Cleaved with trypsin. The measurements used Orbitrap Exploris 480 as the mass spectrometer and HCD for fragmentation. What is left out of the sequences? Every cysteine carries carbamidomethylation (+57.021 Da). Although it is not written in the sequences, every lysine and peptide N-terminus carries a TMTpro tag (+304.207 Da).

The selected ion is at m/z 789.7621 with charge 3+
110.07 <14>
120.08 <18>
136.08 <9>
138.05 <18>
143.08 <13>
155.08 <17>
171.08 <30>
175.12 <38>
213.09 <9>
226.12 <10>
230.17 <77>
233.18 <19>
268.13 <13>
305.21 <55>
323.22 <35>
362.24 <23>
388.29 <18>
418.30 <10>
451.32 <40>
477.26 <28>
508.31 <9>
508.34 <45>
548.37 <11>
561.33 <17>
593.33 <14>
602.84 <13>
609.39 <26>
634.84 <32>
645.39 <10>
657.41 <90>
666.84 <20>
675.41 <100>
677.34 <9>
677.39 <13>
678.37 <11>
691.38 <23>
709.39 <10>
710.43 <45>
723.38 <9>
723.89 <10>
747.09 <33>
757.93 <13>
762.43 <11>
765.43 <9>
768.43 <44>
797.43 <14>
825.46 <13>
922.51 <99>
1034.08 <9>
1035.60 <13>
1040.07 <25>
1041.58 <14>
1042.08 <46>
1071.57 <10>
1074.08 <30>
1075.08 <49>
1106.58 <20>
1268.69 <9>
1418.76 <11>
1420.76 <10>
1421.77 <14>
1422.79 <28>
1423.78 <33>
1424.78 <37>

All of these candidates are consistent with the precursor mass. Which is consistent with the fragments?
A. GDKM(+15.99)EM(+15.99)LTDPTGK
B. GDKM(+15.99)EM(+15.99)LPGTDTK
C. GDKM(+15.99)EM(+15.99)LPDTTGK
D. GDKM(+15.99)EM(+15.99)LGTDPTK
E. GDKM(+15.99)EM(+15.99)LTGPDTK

C, that is, GDKM(+15.99)EM(+15.99)LPDTTGK. Matched b and y ion counts: 10 for A, 10 for B, 12 for C, 8 for D and 8 for E.

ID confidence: 99%
Explained peaks: y1 451.32, y2 508.34, y3 609.39, y4 710.43, y5 825.46, y6 922.51, y7 1035.60, b1 362.24, b2 477.26, b5++ 593.33, b6++ 666.84, b7++ 723.38, b6-CH4SO 1268.69, precursor-CH4SO+++ 768.43, internal-KM(+15.99)E 709.39, tag ion 305.21, b7++ iso1 723.89